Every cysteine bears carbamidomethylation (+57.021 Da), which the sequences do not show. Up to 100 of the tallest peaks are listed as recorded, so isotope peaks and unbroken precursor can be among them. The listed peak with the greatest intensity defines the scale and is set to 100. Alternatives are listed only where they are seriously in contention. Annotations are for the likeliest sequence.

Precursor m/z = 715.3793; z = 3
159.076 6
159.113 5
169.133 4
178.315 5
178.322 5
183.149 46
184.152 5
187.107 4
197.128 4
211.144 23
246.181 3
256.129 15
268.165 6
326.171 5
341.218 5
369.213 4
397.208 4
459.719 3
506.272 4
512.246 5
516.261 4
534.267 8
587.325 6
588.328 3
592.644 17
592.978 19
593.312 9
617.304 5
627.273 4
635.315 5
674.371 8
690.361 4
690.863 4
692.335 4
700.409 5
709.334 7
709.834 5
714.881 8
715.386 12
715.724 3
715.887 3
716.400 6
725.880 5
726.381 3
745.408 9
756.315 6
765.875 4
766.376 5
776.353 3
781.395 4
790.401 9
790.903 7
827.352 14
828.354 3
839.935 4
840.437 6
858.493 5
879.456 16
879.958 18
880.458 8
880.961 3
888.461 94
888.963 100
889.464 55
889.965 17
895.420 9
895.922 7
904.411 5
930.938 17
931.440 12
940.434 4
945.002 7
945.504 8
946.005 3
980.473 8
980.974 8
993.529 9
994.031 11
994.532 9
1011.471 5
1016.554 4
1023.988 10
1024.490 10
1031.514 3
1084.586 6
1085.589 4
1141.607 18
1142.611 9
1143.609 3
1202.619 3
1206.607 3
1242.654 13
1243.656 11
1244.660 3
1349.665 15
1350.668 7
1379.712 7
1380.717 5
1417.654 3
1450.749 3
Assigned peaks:
b2	159.076
internal-PV-CO	169.133
internal-PL-CO	183.149
internal-PL-CO M+1	184.152
internal-PV	197.128
internal-PL	211.144
y2	246.181
b3	256.129
internal-PVE	326.171
a4	341.218
b4	369.213
internal-PVEA	397.208
internal-PVEAH	534.267
internal-PVEAHT	635.315
y6	674.371
y13^2+	690.361
y13^2+ M+1	690.863
y14^2+	725.880
y14^2+ M+1	726.381
y7	745.408
y15-H2O^2+	781.395
y15^2+	790.401
y15^2+ M+1	790.903
y16^2+	839.935
y16^2+ M+1	840.437
y8	858.493
y17-H2O^2+	879.456
y17-H2O^2+ M+1	879.958
y17-H2O^2+ M+2	880.458
y17-H2O^2+ M+3	880.961
y17^2+	888.461
y17^2+ M+1	888.963
y17^2+ M+2	889.464
y17^2+ M+3	889.965
y18^2+	945.002
y18^2+ M+1	945.504
y18^2+ M+2	946.005
y19^2+	993.529
y19^2+ M+1	994.031
y19^2+ M+2	994.532
y10	1084.586
y10 M+1	1085.589
y11	1141.607
y11 M+1	1142.611
y11 M+2	1143.609
y12	1242.654
y12 M+1	1243.656
y12 M+2	1244.660
y13	1379.712
y13 M+1	1380.717
y14	1450.749
Ranking:
#1 SAPLPVEAHTGPELAGEELVK (prob. 99%)
Modifications: none; Chemical formula: C95H154N24O32; Monoisotopic mass: 2143.1161 Da; Mass error: -0.0 ppm; Share of listed intensity explained: 67%; Cleavages seen: 14 of 20; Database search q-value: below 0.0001; Neutral mass: 2143.116 Da; Order taken from the database: S1-A2, P12-E13, G16-L19, V20-K21

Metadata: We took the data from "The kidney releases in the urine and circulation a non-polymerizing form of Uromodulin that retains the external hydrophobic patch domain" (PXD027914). Recorded for this sample: organism: Homo sapiens; method: Orbitrap Fusion Lumos, trypsin digest, EThcD. Proteins were cut into peptides with trypsin. Fragmentation technique: HCD.